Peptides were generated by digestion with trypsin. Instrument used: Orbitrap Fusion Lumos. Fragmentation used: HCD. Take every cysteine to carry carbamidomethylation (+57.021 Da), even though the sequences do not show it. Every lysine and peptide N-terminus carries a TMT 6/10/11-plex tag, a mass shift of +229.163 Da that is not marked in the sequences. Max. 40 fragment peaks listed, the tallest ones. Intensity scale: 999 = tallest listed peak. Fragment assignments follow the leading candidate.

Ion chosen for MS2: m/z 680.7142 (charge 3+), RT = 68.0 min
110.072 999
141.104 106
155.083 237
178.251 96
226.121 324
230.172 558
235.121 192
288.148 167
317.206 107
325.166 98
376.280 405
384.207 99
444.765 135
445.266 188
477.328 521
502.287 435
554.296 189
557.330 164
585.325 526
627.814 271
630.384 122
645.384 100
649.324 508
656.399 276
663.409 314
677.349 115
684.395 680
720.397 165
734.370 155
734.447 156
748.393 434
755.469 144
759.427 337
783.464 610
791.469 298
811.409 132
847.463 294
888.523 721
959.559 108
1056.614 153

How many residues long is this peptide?
Length: 15 residues.

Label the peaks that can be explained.
110.072 → immonium H
155.083 → PG internal
226.121 → APG internal
230.172 → tag ion
235.121 → HP internal
317.206 → b1+
376.280 → y1+
444.765 → y6++
445.266 → b2+
477.328 → y2+
502.287 → b3+
585.325 → b4-CH4SO+
649.324 → b4+
663.409 → y3+
684.395 → b5-CH4SO+
720.397 → a5+
734.447 → y4+
748.393 → b5+
783.464 → b6-CH4SO+
791.469 → y5+
847.463 → b6+
888.523 → y6+
959.559 → y7+
1056.614 → y8+

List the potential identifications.
SQGM[Oxidation]VVHPAPGAWTK
Estimated confidence: firm

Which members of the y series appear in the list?
y1, y2, y3, y4, y5, y6, y7 and y8.

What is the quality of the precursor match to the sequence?
m/z calculated: 680.7082. Resulting error: +8.8 ppm.

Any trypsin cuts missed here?
No.

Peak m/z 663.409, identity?
The ion observed at m/z 663.409 is y3+. It represents the last 3 residues (WTK), charge 1+.